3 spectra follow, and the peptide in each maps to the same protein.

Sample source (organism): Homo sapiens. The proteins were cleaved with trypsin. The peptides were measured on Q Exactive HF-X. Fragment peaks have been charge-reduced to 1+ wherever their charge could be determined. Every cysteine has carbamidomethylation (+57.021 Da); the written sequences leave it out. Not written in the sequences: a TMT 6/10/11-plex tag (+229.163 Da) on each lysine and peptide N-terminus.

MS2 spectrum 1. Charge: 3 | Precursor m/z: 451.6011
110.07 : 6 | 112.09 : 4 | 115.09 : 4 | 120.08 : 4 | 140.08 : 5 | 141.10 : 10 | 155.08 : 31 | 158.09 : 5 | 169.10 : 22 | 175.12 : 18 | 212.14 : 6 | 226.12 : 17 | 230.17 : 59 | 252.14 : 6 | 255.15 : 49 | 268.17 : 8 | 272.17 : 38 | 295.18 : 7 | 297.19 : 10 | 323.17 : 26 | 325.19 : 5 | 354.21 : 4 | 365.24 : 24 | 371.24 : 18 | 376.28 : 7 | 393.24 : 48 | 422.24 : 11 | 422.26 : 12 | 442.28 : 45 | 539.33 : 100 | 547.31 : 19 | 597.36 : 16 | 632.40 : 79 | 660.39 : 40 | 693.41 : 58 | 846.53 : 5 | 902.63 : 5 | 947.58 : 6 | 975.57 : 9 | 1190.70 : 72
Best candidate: YGPLPGPAVPR, 0.99
Marked peaks: 112.09 -> Imm-R-NH3, 141.10 -> internal-PA-CO, 155.08 -> internal-GP, 158.09 -> y1-NH3, 169.10 -> internal-PA, 175.12 -> y1, 226.12 -> internal-GPA, 230.17 -> cleaved tag, 252.14 -> internal-PGP, 255.15 -> y2-NH3, 268.17 -> internal-GPL, 272.17 -> y2, 323.17 -> internal-PGPA, 325.19 -> internal-GPAV, 354.21 -> y3-NH3, 365.24 -> a1, 371.24 -> y3, 393.24 -> b1, 422.24 -> internal-PGPAV, 422.26 -> a2, 442.28 -> y4, 539.33 -> y5, 547.31 -> b3, 632.40 -> a4, 660.39 -> b4, 693.41 -> y7

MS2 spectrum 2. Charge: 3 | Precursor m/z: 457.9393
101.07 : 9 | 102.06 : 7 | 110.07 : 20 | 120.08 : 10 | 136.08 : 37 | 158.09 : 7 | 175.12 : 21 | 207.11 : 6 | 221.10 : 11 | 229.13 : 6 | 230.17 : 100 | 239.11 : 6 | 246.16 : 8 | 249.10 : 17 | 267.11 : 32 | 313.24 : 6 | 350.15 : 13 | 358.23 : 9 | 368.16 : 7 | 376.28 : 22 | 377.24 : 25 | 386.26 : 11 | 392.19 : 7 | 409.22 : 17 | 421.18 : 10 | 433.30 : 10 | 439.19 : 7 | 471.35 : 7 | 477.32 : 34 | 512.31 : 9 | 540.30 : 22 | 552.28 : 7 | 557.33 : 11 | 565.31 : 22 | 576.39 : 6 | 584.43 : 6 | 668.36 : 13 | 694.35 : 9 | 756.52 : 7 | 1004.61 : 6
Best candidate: FYQQVTK, 0.99
Marked peaks: 101.07 -> Imm-Q, 120.08 -> Imm-F, 136.08 -> Imm-Y, 230.17 -> cleaved tag, 376.28 -> y1, 377.24 -> b1, 477.32 -> y2, 512.31 -> a2, 540.30 -> b2, 576.39 -> y3, 668.36 -> b3

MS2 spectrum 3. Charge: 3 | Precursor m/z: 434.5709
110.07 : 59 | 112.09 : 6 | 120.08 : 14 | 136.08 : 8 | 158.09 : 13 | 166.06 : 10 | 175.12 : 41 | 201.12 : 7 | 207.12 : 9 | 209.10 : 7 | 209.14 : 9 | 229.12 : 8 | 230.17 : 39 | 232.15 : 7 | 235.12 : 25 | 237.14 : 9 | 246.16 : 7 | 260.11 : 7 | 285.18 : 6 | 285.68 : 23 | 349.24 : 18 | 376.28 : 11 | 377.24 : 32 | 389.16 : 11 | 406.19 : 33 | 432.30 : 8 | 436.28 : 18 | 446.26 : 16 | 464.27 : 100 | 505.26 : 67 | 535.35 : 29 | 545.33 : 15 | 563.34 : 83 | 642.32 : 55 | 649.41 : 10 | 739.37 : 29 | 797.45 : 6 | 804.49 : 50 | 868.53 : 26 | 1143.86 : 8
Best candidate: FSVPHVCAR, 0.99
Marked peaks: 110.07 -> Imm-H, 112.09 -> Imm-R-NH3, 120.08 -> Imm-F, 158.09 -> y1-NH3, 175.12 -> y1, 207.12 -> internal-PH-CO, 209.14 -> internal-HV-CO, 230.17 -> cleaved tag, 235.12 -> internal-PH, 237.14 -> internal-HV, 246.16 -> y2, 260.11 -> internal-VC, 349.24 -> a1, 377.24 -> b1, 389.16 -> y3-NH3, 406.19 -> y3, 436.28 -> a2, 446.26 -> b2-H2O, 464.27 -> b2, 505.26 -> y4, 535.35 -> a3, 545.33 -> b3-H2O, 563.34 -> b3, 642.32 -> y5, 739.37 -> y6, 797.45 -> b5

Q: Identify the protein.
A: Protein transport protein Sec16A (SEC16A, O15027).